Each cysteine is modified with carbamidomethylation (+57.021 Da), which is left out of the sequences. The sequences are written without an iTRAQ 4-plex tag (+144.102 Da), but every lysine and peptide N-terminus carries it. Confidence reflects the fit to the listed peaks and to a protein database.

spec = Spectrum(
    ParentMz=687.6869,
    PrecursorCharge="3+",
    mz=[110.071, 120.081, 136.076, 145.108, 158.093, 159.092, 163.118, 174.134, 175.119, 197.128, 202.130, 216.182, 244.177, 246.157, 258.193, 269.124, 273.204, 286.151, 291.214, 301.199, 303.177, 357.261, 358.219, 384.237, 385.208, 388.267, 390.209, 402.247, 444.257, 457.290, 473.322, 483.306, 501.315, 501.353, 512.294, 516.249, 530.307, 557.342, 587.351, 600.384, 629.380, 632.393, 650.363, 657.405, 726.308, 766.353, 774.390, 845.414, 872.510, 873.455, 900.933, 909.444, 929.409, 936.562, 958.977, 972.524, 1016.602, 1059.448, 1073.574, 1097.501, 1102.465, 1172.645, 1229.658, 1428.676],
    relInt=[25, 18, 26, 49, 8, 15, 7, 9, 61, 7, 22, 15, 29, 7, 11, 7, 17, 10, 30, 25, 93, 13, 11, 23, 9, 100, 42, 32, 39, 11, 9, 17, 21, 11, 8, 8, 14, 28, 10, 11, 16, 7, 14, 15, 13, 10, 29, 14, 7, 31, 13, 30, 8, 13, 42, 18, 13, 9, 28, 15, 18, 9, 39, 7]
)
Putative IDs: no reliable match
Observed mass: 2060.039 Da

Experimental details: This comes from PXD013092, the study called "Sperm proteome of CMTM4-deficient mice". Sample from Mus musculus. The sample: material: sperm; itraq mix: Cmtm4 knockout and wild type. Digestion was done with trypsin. Spectrometer: Q Exactive.